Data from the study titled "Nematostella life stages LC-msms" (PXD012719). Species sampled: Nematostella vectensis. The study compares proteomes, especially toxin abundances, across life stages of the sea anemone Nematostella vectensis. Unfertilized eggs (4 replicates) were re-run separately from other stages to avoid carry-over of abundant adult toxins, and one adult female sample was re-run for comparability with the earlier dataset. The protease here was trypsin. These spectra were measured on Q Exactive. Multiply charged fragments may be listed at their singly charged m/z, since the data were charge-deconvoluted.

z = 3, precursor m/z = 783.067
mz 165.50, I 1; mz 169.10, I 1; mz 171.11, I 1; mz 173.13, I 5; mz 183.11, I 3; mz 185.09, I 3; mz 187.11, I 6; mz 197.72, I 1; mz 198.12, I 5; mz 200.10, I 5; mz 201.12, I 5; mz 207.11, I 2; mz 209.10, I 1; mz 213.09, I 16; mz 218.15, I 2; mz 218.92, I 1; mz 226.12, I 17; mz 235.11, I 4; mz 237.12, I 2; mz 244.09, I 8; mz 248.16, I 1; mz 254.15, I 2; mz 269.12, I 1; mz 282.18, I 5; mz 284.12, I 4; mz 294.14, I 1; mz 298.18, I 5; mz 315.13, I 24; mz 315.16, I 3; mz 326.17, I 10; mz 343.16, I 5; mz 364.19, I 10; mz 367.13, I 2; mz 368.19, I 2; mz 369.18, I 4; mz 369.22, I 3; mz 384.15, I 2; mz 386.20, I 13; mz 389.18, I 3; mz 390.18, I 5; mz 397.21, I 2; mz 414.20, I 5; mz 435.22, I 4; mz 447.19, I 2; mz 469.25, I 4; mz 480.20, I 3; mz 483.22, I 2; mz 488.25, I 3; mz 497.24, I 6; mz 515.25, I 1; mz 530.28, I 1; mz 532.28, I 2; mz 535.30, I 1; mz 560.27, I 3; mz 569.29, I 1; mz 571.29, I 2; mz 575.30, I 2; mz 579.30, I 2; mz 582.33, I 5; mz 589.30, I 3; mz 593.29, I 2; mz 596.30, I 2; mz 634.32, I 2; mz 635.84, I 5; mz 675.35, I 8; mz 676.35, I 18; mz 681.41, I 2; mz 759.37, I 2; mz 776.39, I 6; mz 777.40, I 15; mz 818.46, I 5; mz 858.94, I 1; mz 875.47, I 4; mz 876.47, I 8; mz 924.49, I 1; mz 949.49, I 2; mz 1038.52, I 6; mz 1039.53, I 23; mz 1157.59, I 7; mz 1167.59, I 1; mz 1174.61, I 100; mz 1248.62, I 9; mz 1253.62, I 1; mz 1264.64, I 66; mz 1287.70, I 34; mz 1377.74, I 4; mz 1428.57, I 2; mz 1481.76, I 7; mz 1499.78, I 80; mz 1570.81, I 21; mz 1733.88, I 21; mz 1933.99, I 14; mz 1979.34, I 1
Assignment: AGADVSIYAPDIPQMHVINHAK
Confidence: almost certain, 99%
Modified residues: none | Explained intensity: 66% | Bond coverage: 13 of 21 | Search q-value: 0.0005
Identified fragments:
169.10: internal AP
185.09: internal PD-CO
187.11: internal VS
198.12: internal PQ-CO
200.10: b3
201.12: y2-NH3
207.11: internal YA-CO
209.10: internal HA
213.09: internal PD
218.15: y2
226.12: internal PQ
235.11: internal YA
244.09: internal GAD
284.12: internal APD
315.13: b4
326.17: internal PDI
343.16: internal GADV
364.19: internal SIY
386.20: a5
397.21: internal APDI
414.20: b5
435.22: internal SIYA
447.19: internal YAPD
469.25: y4
483.22: b6-H2O
579.30: y10-NH3++
582.33: y5
593.29: internal PQMHV
596.30: b7-H2O
635.84: y11-NH3++
681.41: y6
759.37: b8-H2O
777.40: precursor-NH3+++
818.46: y7
1157.59: y10-NH3
1174.61: y10
1287.70: y11
1481.76: y13-H2O
1499.78: y13
1570.81: y14
1733.88: y15
1933.99: y17